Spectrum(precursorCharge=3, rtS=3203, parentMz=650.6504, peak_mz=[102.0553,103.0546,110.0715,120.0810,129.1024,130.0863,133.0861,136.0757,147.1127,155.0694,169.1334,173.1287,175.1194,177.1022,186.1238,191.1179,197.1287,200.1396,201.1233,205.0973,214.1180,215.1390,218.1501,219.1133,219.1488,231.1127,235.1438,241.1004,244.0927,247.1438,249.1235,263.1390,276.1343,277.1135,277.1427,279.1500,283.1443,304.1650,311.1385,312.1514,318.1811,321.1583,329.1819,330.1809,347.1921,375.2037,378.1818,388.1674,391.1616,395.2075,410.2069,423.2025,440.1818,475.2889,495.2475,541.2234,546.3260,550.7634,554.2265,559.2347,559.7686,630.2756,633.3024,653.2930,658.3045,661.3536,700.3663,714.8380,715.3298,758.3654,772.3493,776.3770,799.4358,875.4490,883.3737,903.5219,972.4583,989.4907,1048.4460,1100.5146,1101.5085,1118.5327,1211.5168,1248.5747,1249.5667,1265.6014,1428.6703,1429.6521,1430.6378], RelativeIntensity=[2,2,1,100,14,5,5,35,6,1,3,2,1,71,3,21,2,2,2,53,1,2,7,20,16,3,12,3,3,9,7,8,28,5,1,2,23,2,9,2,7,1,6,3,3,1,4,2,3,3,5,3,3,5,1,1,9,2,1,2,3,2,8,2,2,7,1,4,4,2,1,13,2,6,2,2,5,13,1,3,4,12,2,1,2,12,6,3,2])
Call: GFAFVYFENVDDAKEAK
Assignment confidence: high
Alternatives: none in contention
Mods: none | Molecular formula: C91H128N20O28 | Theoretical neutral mass: 1948.9207 Da | Precursor error: +4.4 ppm | Explained intensity: 87% | Bonds covered: 15 of 16 | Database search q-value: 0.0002 | Protein: Transformer-2 protein homolog beta (TRA2B, P62995) | Location: 160-176 | Measured neutral mass: 1948.929 Da
Annotation:
120.0810	immonium F
177.1022	a2
205.0973	b2
136.0757	immonium Y
276.1343	b3
283.1443	int. YF-28
191.1179	int. FA-28
219.1133	int. FA
219.1488	int. FV-28
129.1024	y1-18
989.4907	y9
776.3770	y7
1118.5327	y10
235.1438	int. VY-28
1265.6014	y11
546.3260	y5
247.1438	int. FV
311.1385	int. YF
263.1390	int. VY
633.3024	y11^2+
318.1811	int. AFV
218.1501	y2
661.3536	y6
875.4490	y8
1428.6703	y12
147.1127	y1
329.1819	y3-18
972.4583	y9-17
130.0863	y1-17
475.2889	y4
410.2069	int. FVY
1101.5085	y10-17
714.8380	y12^2+
347.1921	y3
244.0927	int. EN
440.1818	int. YFE
391.1616	int. FEN
1100.5146	y10-18
395.2075	a4
423.2025	b4
559.7686	y10^2+
186.1238	int. NV-28
200.1396	y2-18
102.0553	immonium E
201.1233	y2-17
550.7634	y10-18^2+
758.3654	y7-18
1248.5747	y11-17
214.1180	int. NV
495.2475	y9^2+
554.2265	int. YFEN

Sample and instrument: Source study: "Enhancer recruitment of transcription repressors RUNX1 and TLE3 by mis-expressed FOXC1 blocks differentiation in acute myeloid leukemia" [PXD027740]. Species: Homo sapiens. The study asks how mis-expressed FOXC1 blocks monocyte/macrophage differentiation in acute myeloid leukemia. RIME (rapid immunoprecipitation mass spectrometry of endogenous protein) with a FOXC1 antibody versus an IgG isotype control was used to identify FOXC1 chromatin-associated interaction partners in the Fujioka AML cell line and in primary AML cells. Sample details: strain: Fujioka; material: cultured cells, crosslinked nuclear lysate; clinical group: acute myeloid leukemia; treatment: FOXC1 antibody pull-down; extract: RIME immunoprecipitate. The digestion used trypsin. Spectra were recorded on Q Exactive using HCD fragmentation.